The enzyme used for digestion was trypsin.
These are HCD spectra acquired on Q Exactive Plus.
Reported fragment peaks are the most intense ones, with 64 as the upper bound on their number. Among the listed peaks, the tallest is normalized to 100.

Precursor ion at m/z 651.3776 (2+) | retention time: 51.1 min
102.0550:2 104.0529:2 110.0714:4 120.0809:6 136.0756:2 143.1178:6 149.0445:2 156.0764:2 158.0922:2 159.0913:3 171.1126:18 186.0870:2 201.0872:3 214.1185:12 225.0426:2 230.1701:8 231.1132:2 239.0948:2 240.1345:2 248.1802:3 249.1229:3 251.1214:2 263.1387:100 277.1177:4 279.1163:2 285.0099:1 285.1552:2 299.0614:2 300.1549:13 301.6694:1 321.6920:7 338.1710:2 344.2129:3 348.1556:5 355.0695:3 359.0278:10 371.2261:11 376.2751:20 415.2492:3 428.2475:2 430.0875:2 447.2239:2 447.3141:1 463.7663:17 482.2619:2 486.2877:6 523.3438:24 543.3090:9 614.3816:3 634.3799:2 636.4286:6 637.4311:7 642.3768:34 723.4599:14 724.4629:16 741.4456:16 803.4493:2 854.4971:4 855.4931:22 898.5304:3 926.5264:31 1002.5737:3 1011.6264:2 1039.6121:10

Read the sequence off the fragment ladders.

Given a precursor m/z of 651.3776 and a charge of 2+, the neutral mass equals 1300.741 Da.

The b series is read from the N-terminus and starts from a proton (1.007):
b1 344.2129: +343.2056 = N with the terminal +229.16
b2 415.2492: +71.0363 = A
b3 486.2877: +71.0385 = A
b4 543.3090: +57.0213 = G
b5 642.3768: +99.0678 = V
b6 741.4456: +99.0688 = V
b7 855.4931: +114.0475 = N
b8 926.5264: +71.0333 = A
b9 1039.6121: +113.0857 = L/I
Final b -> MH+ less water: 244.13 = a gap (could be F + P, or L/I + M, in either order)

Reading, N- to C-terminus: [TMT6plex]-NAAGVVNAL{244.13} (unresolved stretches are given as masses). Any L could be I.

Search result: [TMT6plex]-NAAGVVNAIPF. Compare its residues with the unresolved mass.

- PF: calculated 244.121, observed 244.13
Total: 1300.734 Da calculated, 1300.741 Da from the precursor.

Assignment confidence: firm
Peaks accounted for: y(2) = 263.1387, b(5) = 642.3768, b(8) = 926.5264, b(7) = 855.4931, b(6) = 741.4456, int VN = 214.1185, b(9) = 1039.6121, b(4) = 543.3090, intact tag = 230.1701, immonium F = 120.0809, b(3) = 486.2877, b(2) = 415.2492, a(5) = 614.3816, a(8) = 898.5304, b(1) = 344.2129, int NA-CO = 158.0922, int NA = 186.0870, int VNA = 285.1552